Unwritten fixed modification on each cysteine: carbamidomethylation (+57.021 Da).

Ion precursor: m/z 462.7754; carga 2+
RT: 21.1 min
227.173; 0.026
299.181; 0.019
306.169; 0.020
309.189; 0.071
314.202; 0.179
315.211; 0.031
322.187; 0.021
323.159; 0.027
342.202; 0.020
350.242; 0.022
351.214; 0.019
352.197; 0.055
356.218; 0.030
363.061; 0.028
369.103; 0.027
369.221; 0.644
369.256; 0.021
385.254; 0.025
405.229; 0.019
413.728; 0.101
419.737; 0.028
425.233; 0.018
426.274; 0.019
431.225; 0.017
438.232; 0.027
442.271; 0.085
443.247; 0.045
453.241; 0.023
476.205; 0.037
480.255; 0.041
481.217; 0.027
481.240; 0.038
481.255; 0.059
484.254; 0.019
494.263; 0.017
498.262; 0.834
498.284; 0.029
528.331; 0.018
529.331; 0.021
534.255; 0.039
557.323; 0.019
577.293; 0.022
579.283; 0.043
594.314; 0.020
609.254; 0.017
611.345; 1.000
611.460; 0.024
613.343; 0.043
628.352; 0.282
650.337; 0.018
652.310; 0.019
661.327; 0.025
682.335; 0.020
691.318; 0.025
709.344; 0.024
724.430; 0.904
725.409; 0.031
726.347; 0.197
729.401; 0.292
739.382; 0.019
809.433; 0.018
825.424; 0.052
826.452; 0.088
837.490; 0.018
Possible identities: {"SLLLEPPR": "99%"}
Calculated mass: 923.5440 Da | Error: -8.4 ppm | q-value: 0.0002 | Protein: Kelch-like protein 22 (KLHL22, Q53GT1) | Stretches of unproven order: S1-L2, P6-R8
Fragment assignments:
227.173  int(LL)
314.202  b3
351.214  y3-H2O
352.197  y3-NH3
356.218  int(LLE)
369.221  y3
480.255  y4-H2O
481.240  y4-NH3
498.262  y4
594.314  y5-NH3
611.345  y5
724.430  y6

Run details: Sample: Homo sapiens. Sample conditions: strain: NCI-H295R; treatment: control IgG pull-down; extract: immunoprecipitation. Proteins were cut into peptides with trypsin. Acquired on Bruker Daltonics timsTOF series.